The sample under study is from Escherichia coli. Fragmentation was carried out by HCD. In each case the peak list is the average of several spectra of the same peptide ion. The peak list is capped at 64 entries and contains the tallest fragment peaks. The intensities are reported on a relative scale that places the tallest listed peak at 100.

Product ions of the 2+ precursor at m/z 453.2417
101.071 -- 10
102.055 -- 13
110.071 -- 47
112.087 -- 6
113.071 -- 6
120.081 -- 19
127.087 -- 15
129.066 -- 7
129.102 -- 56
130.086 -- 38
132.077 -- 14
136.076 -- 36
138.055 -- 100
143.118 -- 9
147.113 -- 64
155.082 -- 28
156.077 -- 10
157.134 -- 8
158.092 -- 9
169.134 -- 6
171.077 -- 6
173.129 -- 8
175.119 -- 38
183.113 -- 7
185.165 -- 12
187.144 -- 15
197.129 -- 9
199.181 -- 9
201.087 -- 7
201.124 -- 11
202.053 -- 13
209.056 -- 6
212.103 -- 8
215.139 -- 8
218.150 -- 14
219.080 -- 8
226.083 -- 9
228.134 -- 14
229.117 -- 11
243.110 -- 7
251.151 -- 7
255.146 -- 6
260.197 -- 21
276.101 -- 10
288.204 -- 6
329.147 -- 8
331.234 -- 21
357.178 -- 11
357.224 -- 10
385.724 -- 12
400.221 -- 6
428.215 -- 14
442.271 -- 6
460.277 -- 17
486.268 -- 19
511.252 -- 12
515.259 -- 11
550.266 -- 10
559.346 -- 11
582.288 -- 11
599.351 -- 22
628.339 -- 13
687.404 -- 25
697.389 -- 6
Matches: {"AM[Oxidation]GAVEALK": 0.99}
Modifications: oxidation on M2 | Chemical formula: C38H68N10O13S | Calculated monoisotopic mass: 904.4688 Da | Backbone bonds with an ion: 7 of 8 | Protein: D-galactose/methyl-galactoside binding periplasmic protein MglB (mglB, P0AEE5) | Protein's organism: Escherichia coli
Labelled peaks:
  147.113 y1
  260.197 y2
  331.234 y3
  460.277 y4
  559.346 y5
  687.404 y7
  219.080 b2
  276.101 b3
  129.102 y1-H2O
  130.086 y1-NH3
  442.271 y4-H2O
  155.082 b2-CH4SO
  212.103 b3-CH4SO
  511.252 b6-CH4SO
  582.288 b7-CH4SO
  228.134 internal GAV
  357.178 internal GAVE
  102.055 immonium E